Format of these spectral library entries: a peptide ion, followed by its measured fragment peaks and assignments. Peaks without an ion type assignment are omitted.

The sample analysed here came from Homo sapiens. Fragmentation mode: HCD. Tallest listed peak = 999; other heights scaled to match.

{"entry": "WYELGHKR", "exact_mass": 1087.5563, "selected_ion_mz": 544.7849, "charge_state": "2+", "ions": [[84.045, 61, "imm(E-H2O)"], [84.081, 216, "imm(K-NH3)"], [86.097, 512, "imm(L/I)"], [110.072, 235, "imm(H)"], [136.076, 570, "imm(Y)"], [159.091, 999, "imm(W)"], [175.119, 459, "y1"], [303.214, 91, "y2"], [322.154, 725, "a2"], [350.149, 255, "b2"], [361.208, 64, "y6-H2O 2+"], [370.213, 51, "y6 2+"], [440.270, 60, "y3"], [451.746, 160, "y7 2+"], [479.191, 149, "b3"], [497.294, 475, "y4"], [536.272, 925, "p-NH3 2+"], [610.377, 433, "y5"], [721.412, 69, "y6-H2O"], [739.419, 886, "y6"], [902.484, 604, "y7"]]}
Reliability: 0.99

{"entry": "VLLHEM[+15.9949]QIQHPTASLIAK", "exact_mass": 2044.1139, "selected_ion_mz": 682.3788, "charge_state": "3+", "ions": [[110.072, 999, "imm(H)"], [129.102, 567, "y1-H2O"], [130.087, 320, "y1-NH3"], [147.113, 409, "y1"], [185.164, 502, "a2"], [200.139, 77, "y2-H2O"], [201.124, 73, "y2-NH3"], [213.160, 524, "b2"], [218.150, 436, "y2"], [249.098, 81, "int HE-H2O"], [251.149, 74, "int LH"], [267.109, 75, "int HE"], [331.235, 93, "y3"], [357.177, 92, "int PTAS"], [400.748, 116, "y8 2+"], [435.308, 75, "a4"], [463.302, 76, "b4"], [470.260, 80, "int PTASL"], [573.967, 300, "y15 3+"], [611.661, 301, "y16 3+"], [623.329, 107, "b10 2+"], [703.437, 105, "y7"], [792.413, 440, "b14-H2O 2+"], [792.904, 276, "b14-NH3 2+"], [800.485, 919, "y8"], [848.942, 293, "b15-H2O 2+"], [851.444, 88, "y15-H2O 2+"], [860.450, 267, "y15 2+"], [867.434, 139, "b7"], [937.556, 106, "y9"], [980.523, 131, "b8"], [1108.577, 279, "b9"]]}
Reliability: 0.99